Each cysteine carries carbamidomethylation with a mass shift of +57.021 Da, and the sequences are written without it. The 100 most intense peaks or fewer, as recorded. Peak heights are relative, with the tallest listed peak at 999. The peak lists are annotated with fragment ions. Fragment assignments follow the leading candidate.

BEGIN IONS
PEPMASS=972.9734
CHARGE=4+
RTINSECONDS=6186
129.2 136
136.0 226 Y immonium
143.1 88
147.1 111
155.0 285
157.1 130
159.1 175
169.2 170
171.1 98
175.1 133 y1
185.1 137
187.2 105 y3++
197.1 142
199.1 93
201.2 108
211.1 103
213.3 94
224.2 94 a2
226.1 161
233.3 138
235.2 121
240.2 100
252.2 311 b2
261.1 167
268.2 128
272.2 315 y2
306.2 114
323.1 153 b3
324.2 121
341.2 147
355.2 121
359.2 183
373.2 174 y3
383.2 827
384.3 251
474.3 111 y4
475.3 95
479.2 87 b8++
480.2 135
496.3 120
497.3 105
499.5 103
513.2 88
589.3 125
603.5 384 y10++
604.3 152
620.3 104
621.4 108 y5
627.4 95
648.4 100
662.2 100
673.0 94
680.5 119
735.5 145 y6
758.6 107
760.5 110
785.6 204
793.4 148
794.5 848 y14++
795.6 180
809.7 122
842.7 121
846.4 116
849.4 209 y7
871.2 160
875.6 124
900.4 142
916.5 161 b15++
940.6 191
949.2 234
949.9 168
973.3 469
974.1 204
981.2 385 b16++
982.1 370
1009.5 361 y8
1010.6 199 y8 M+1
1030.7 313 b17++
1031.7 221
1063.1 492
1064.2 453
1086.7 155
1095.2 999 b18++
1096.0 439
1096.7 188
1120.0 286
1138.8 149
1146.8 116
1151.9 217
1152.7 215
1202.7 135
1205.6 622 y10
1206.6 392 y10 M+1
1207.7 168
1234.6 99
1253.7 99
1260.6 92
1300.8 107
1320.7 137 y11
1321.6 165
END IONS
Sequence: NHAM[Oxidation]M[Oxidation]LVQYLLDRDVEVEIPGIDPVCNNFTTPR (confidence 0.99)
Formula: C168H266N46O54S3; Theoretical neutral mass: 3887.8645 Da; Share of listed intensity explained: 35%; Cleavages seen: 18 of 32; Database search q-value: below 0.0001; Residues whose order the peaks leave open: N1-H2, M4-Q8, Y9-V15, P20-I22, P24-V25

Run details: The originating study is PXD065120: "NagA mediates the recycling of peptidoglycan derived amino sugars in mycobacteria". Species of origin: Mycolicibacterium smegmatis. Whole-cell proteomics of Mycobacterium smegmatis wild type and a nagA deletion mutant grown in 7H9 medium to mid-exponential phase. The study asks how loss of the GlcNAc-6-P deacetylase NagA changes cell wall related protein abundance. The digesting enzyme was trypsin. Mass spectrometer: Orbitrap Fusion. Fragment tolerance: 0.5 m/z.